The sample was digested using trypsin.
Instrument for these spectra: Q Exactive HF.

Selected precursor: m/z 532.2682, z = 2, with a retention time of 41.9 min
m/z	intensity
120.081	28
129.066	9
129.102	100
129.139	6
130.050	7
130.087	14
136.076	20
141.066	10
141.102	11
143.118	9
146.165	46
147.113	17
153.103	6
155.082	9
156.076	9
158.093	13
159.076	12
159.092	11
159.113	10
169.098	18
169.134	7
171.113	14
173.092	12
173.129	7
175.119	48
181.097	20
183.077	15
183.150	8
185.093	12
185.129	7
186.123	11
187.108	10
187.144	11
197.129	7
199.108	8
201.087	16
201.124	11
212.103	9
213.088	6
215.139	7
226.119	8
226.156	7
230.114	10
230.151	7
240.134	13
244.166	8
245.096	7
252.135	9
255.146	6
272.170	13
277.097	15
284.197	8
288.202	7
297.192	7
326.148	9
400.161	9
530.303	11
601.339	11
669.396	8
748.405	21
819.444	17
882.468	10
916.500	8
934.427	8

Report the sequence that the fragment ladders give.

A neutral mass of 1062.522 Da follows from the precursor at m/z 532.2682 with charge 2+.

With water plus a proton (19.018) as the starting point, the y ladder from the C-terminus reads:
y1 175.119: +156.101 = R
y2 288.202: +113.083 = L/I
y4 530.303: +242.101 = possibly N + Q
y5 601.339: +71.036 = A
y6 748.405: +147.066 = F
y7 819.444: +71.039 = A
y8 916.500: +97.056 = P
Taking the last y ion from MH+ leaves 147.03 = M(+15.99)

That gives M[Oxidation]PAFA(242.101 Da)LR; these steps do not settle the rest. L stands for leucine or isoleucine, which have the same mass.

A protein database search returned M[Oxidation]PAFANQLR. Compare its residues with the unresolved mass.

242.101 Da is NQ, whose residues add up to 242.102.
Total: 1062.528 Da calculated, 1062.522 Da from the precursor.

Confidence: 90%
Peaks accounted for: 175.119: y1, 288.202: y2, 530.303: y4, 601.339: y5, 748.405: y6, 819.444: y7, 916.500: y8, 245.096: b2, 158.093: y1-NH3, 181.097: b2-CH4SO, 252.135: b3-CH4SO, 120.081: immonium F